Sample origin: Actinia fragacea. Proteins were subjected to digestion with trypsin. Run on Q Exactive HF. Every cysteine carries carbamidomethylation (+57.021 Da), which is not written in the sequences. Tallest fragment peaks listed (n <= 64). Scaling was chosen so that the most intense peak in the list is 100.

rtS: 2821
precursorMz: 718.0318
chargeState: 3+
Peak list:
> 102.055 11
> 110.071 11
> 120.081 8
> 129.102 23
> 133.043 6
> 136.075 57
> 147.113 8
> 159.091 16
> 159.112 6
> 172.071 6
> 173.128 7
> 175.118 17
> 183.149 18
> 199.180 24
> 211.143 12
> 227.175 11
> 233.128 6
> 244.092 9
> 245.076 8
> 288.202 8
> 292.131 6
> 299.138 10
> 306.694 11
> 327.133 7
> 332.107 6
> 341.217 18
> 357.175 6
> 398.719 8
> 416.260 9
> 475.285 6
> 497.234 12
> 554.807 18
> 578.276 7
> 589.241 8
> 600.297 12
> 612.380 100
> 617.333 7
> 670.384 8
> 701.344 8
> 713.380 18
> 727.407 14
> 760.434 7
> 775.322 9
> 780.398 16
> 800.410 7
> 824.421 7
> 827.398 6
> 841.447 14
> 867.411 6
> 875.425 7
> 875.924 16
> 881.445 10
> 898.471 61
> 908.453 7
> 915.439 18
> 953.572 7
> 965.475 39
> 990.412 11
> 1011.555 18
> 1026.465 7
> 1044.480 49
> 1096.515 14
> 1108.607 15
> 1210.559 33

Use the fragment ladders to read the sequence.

The precursor appears at m/z 718.0318 with charge 3+; its neutral mass is 2151.074 Da.

The y ladder begins at 19.018 (water plus a proton) and is read from the C-terminus:
y1 175.118: +156.100 = R
y2 288.202: +113.084 = L/I
y3 416.260: +128.058 = Q
y5 612.380: +196.120 = possibly P + V
y6 727.407: +115.027 = D
y7 841.447: +114.040 = N
y8 898.471: +57.024 = G
y9 1011.555: +113.084 = L/I
y10 1108.607: +97.052 = P
MH+ exceeds the last y ion by 1043.47, corresponding to a gap (residues unknown)

b-ion ladder, read starting at the N-terminus, from a single proton (1.007):
b 600.297: +599.290 = a gap (residues unknown)
b 713.380: +113.083 = L/I
b 800.410: +87.030 = S
b 915.439: +115.029 = D
b 1044.480: +129.041 = E

Together the steps give [599.290]LSDEPLGND[196.120]QLR, with each open stretch written as its mass. Mass does not tell L from I, so L stands for either.

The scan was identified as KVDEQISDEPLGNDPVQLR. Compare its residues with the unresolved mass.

599.290 Da is KVDEQ, whose residues add up to 599.291.
196.120 Da is PV, whose residues add up to 196.121.
Its calculated mass is 2151.081 Da, and the precursor gives 2151.074.

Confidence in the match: 99%
What each peak is: 102.055 -> imm. E | 172.071 -> int. GN | 175.118 -> y1 | 211.143 -> b2-NH3 | 245.076 -> int. DE | 288.202 -> y2 | 306.694 -> y5²⁺ | 332.107 -> int. SDE | 341.217 -> int. VQL | 416.260 -> y3 | 497.234 -> int. PLGND | 554.807 -> y10²⁺ | 600.297 -> b5 | 612.380 -> y5 | 713.380 -> b6 | 727.407 -> y6 | 800.410 -> b7 | 824.421 -> y7-NH3 | 841.447 -> y7 | 881.445 -> y8-NH3 | 898.471 -> y8 | 915.439 -> b8 | 1011.555 -> y9 | 1026.465 -> b9-H2O | 1044.480 -> b9 | 1108.607 -> y10